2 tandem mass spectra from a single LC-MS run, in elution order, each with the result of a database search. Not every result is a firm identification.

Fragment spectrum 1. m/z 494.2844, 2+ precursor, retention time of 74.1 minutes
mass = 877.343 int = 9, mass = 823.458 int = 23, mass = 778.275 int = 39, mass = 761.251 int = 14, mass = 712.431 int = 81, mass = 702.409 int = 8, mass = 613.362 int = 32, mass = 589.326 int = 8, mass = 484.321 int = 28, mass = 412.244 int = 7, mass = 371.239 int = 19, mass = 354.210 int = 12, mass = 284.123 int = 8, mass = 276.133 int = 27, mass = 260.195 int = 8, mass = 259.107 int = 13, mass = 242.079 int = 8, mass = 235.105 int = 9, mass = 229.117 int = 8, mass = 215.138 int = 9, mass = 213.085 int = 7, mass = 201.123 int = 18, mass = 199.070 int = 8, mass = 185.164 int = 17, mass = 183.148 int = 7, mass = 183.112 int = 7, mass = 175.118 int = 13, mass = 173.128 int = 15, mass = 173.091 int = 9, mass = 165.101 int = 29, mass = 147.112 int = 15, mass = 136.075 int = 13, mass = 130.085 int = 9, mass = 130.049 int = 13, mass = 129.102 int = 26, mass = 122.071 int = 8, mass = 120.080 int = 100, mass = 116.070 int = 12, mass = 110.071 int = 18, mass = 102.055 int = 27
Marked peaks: y1 +R (175.12), y3 +PV (371.24), y4 +I (484.32), y5 +E (613.36), y6 +V (712.43), b2 +FQ (276.13), y3-NH3 (354.21), y7-NH3 (823.46), b2-NH3 (259.11), int. VE-CO (201.12), int. VE (229.12), E immonium (102.06), F immonium (120.08)
Peptide: FQVEIPVR
Certainty: 90%
Lower-ranked matches: none close
Chemical formula: C46H74N12O12 | Mass error: -0.7 ppm | Bond coverage: 5 of 7 | Protein: Acyl carrier protein (GXM18_01650, A0ABX6J2J2) | Taxon: Blautia producta

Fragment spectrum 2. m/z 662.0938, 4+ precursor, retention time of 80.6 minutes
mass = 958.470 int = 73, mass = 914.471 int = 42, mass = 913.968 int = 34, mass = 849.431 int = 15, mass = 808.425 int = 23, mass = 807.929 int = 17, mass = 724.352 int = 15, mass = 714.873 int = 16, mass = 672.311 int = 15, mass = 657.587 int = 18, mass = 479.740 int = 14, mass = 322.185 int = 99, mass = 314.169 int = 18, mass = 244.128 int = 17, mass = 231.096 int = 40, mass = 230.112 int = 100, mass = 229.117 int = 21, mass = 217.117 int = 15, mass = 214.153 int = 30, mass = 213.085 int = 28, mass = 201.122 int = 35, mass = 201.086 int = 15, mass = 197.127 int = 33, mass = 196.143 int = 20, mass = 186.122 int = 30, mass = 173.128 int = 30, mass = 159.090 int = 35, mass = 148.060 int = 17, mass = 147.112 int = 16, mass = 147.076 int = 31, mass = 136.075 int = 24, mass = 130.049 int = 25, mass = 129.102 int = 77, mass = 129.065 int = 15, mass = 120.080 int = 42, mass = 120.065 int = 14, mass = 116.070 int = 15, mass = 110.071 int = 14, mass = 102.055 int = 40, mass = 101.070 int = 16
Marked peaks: no assignments
Peptide: none found

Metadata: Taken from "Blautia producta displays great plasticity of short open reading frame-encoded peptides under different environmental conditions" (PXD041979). The material is from Blautia producta ATCC 27340 = DSM 2950. The sample: strain: DSM 2950; genome: CP039126; material: cells; time: exponential phase; medium: YCFA; extract: low-molecular-weight fraction, basic depletion (ACN/TEAB). The peptides come from proteins digested with trypsin. Method used for fragmentation: HCD.